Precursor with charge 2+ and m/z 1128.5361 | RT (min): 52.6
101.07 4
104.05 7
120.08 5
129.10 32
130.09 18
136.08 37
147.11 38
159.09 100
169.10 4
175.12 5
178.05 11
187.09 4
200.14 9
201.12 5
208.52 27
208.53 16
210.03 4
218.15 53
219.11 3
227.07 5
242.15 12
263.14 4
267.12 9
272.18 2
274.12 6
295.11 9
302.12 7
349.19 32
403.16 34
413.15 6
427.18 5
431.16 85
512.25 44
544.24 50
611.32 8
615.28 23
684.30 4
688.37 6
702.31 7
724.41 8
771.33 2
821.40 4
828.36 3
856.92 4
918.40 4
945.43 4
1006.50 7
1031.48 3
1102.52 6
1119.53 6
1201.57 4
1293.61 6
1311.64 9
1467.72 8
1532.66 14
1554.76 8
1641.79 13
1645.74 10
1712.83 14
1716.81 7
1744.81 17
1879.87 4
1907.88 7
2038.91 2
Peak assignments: [(147.11, "y1"), (218.15, "y2"), (349.19, "y3"), (512.25, "y4"), (611.32, "y5"), (724.41, "y6"), (1311.64, "y11"), (1467.72, "y13"), (1554.76, "y14"), (1641.79, "y15"), (821.40, "y15++"), (1712.83, "y16"), (856.92, "y16++"), (1006.50, "y18++"), (431.16, "b3"), (544.24, "b4"), (615.28, "b5"), (702.31, "b6"), (945.43, "b9"), (1532.66, "b14"), (1645.74, "b15"), (1744.81, "b16"), (1907.88, "b17"), (2038.91, "b18"), (129.10, "y1-H2O"), (130.09, "y1-NH3"), (200.14, "y2-H2O"), (201.12, "y2-NH3"), (227.07, "b2-H2O"), (413.15, "b3-H2O"), (684.30, "b6-H2O"), (771.33, "b7-H2O"), (828.36, "b8-H2O"), (403.16, "a3"), (1716.81, "a16"), (1119.53, "parent-H2O++"), (263.14, "internal-VY"), (267.12, "internal-YM-CO"), (274.12, "internal-DW-CO"), (295.11, "internal-YM"), (302.12, "internal-DW"), (104.05, "Imm-M"), (136.08, "Imm-Y"), (159.09, "Imm-W")]
Top hit: [Acetyl]-SDWLASSGVSNRDDLVYMAK - confident, 99%
Modifications: acetylation on the N-terminus
Chemical formula: C97H150N26O34S
Calculated mass: 2255.0528 Da
Precursor error: +2.1 ppm
Bond coverage: 13 of 19
Observed mass: 2255.058 Da
Residues whose order the peaks leave open: S1-D2, G8-V9, S10-D14

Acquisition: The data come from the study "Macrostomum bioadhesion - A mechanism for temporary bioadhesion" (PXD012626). organism=Macrostomum lignano. Conditions of this sample: strain: DV1; material: tail tissue; extract: deglycosylated. The protein sample was treated with trypsin for digestion. The spectra come from Q Exactive, and fragmentation was by HCD.